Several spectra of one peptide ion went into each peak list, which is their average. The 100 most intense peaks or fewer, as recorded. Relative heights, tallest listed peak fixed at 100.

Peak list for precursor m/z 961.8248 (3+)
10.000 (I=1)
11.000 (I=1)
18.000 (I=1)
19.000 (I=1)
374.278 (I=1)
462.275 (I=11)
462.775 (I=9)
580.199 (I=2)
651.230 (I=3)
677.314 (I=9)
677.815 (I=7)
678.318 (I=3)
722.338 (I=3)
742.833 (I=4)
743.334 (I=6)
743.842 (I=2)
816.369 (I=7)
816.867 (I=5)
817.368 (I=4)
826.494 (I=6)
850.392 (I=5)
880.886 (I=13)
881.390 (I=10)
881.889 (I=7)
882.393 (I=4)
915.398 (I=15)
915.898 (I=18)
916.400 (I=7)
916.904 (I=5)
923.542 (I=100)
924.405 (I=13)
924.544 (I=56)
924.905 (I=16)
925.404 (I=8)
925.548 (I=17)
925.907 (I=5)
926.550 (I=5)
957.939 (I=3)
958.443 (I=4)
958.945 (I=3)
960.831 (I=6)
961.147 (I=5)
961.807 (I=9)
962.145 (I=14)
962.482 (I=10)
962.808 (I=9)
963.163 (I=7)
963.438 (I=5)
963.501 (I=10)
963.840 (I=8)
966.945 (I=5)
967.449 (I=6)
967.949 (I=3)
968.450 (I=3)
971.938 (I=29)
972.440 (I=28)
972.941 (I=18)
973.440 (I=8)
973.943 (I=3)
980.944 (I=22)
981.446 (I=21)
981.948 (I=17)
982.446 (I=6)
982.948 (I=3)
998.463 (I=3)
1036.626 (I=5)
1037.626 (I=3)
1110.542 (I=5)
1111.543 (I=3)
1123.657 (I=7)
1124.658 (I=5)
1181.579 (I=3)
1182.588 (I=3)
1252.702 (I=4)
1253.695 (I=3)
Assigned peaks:
* 826.494 = y8
* 923.542 = y9
* 462.275 = y9(2+)
* 1036.626 = y10
* 1123.657 = y11
* 1252.702 = y12
* 722.338 = b7
* 850.392 = b8
* 1110.542 = b10
* 1181.579 = b11
* 677.314 = b13(2+)
* 742.833 = b14(2+)
* 816.369 = b15(2+)
* 880.886 = b16(2+)
* 924.405 = b17(2+)
* 980.944 = b18(2+)
* 915.398 = b17-H2O(2+)
* 971.938 = b18-H2O(2+)
* 961.807 = precursor(3+)
* 462.775 = y9(2+) isotope
* 677.815 = b13(2+) isotope
* 678.318 = b13(2+) 2nd isotope
* 743.334 = b14(2+) isotope
* 743.842 = b14(2+) 2nd isotope
* 816.867 = b15(2+) isotope
* 817.368 = b15(2+) 2nd isotope
* 881.390 = b16(2+) isotope
* 881.889 = b16(2+) 2nd isotope
* 882.393 = b16(2+) 3rd isotope
* 915.898 = b17-H2O(2+) isotope
* 916.400 = b17-H2O(2+) 2nd isotope
* 916.904 = b17-H2O(2+) 3rd isotope
* 924.544 = y9 isotope
* 924.905 = b17(2+) isotope
* 925.404 = b17(2+) 2nd isotope
* 925.548 = y9 2nd isotope
* 925.907 = b17(2+) 3rd isotope
* 926.550 = y9 3rd isotope
* 962.145 = precursor(3+) isotope
* 962.482 = precursor(3+) 2nd isotope
* 962.808 = precursor(3+) 3rd isotope
* 972.440 = b18-H2O(2+) isotope
* 972.941 = b18-H2O(2+) 2nd isotope
* 973.440 = b18-H2O(2+) 3rd isotope
* 981.446 = b18(2+) isotope
* 981.948 = b18(2+) 2nd isotope
* 982.446 = b18(2+) 3rd isotope
* 1037.626 = y10 isotope
* 1111.543 = b10 isotope
* 1124.658 = y11 isotope
* 1182.588 = b11 isotope
* 1253.695 = y12 isotope
Rank 1: APTHTDVQFIAGDMFESIPPADAVLLK
Estimated confidence: strong, 90%
Mods: none
Chemical formula: C131H203N31O40S

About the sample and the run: The biological material was derived from Zea mays. The spectra were recorded with CID fragmentation.